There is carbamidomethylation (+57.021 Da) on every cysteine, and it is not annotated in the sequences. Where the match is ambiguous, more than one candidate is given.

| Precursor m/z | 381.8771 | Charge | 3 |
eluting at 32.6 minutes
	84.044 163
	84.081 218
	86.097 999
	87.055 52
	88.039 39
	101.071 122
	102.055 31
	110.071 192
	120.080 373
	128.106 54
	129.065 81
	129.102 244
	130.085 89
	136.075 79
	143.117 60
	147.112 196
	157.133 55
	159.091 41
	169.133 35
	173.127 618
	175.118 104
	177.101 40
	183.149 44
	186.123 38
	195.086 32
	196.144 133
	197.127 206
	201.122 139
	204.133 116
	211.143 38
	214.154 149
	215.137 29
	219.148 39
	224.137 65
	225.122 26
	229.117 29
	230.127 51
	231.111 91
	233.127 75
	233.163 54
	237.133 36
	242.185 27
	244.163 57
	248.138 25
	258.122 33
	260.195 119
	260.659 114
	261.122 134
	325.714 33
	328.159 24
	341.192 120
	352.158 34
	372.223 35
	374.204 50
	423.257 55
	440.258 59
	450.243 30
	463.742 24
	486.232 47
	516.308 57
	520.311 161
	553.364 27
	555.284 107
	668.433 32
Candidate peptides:
1. SIQFIDVHGK | 99%
Modifications: none
Monoisotopic mass: 1142.6084 Da
Error: +0.9 ppm
Intensity explained: 60%
Bonds covered: 6 of 9
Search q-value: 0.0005
Organism: Phaeodactylum tricornutum
Precursor neutral mass: 1142.609 Da
Order not fixed by the main ion series: S1-I2, Q3-I5
Identified fragments: 86.097 = Imm-L/I, 173.127 = a2, 120.080 = Imm-F, 129.102 = y1-H2O, 84.081 = Imm-K-NH3, 147.112 = y1, 110.071 = Imm-H, 84.044 = Imm-Q-NH3, 201.122 = b2, 101.071 = Imm-Q, 341.192 = y3, 204.133 = y2, 555.284 = y5, 130.085 = y1-NH3, 440.258 = y4, 88.039 = Imm-D, 186.123 = y2-H2O, 237.133 = VH internal, 352.158 = DVH internal, 195.086 = HG internal, 229.117 = ID internal, 463.742 = y8-NH3++

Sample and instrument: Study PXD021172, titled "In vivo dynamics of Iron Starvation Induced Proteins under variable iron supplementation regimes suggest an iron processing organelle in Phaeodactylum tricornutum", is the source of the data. The sample derives from Phaeodactylum tricornutum. Recorded for this sample: material: cells. Digestion protease: trypsin. Recorded on Q Exactive Plus.